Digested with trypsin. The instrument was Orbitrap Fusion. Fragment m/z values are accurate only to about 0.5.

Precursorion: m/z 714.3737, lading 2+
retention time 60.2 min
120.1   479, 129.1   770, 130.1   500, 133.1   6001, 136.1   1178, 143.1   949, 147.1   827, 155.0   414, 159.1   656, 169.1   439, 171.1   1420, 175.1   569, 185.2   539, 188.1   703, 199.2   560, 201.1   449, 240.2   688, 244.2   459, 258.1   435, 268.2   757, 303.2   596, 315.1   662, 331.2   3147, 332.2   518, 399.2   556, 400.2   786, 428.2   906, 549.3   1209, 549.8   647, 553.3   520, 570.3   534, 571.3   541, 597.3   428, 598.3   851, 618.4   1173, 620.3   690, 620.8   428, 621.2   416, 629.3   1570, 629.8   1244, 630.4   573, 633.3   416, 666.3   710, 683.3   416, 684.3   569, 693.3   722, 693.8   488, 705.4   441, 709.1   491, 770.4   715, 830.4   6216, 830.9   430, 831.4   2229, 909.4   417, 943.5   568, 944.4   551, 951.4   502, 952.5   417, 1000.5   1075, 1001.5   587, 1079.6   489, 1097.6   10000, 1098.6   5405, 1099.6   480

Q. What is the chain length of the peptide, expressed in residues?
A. It has 13 residues.

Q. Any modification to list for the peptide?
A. Reportable modification: yes; carbamidomethylation on C3.

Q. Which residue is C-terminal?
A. Lysine, written K.

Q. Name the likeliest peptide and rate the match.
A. GLC(cam)PGLPDWTALK
Probability correct: 0.99

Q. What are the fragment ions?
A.
129.1 y1-H2O
143.1 a2
147.1 y1
159.1 immonium W
171.1 b2
303.2 a3
331.2 b3 or y3
400.2 a4
428.2 b4
549.3 y10^2+
570.3 a6
598.3 b6
618.4 y5
629.3 y11^2+
705.4 precursor-H2O^2+
830.4 y7
943.5 y8
1000.5 y9
1001.5 y9 M+1
1097.6 y10
1098.6 y10 M+1

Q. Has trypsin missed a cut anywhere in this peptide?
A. Zero.

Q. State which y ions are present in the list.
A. y1, y5, y7, y8, y9, y10 and y11.

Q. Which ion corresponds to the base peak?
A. m/z 1097.6: y10, the last 10 residues (PGLPDWTALK), charge 1+.

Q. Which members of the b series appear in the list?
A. b2, b4 and b6.